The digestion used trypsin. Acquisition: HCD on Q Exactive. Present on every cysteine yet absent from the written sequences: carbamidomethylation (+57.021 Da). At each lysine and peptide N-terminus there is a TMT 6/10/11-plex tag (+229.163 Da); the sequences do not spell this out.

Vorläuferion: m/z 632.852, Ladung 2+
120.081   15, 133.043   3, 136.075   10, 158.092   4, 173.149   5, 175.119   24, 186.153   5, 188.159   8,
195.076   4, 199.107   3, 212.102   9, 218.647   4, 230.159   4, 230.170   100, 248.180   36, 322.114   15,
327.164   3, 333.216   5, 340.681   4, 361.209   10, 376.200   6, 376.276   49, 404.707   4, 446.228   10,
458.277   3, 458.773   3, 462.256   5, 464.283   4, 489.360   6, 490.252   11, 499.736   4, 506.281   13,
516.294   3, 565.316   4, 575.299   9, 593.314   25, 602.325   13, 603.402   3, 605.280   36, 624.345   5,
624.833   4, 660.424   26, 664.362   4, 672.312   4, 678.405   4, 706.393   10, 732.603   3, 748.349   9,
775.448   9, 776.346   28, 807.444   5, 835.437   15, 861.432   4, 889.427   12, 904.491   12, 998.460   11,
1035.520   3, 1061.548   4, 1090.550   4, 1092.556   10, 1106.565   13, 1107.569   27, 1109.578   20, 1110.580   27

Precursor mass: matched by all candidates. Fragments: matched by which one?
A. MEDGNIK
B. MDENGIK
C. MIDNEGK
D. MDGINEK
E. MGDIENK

A, namely MEDGNIK.

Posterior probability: 0.99
Labelled peaks:
- 230.170: tag ion
- 333.216: a1
- 361.209: b1
- 376.276: y1
- 462.256: a2
- 489.360: y2
- 490.252: b2
- 603.402: y3
- 605.280: b3
- 660.424: y4
- 748.349: a5
- 775.448: y5
- 776.346: b5
- 861.432: a6
- 889.427: b6
- 904.491: y6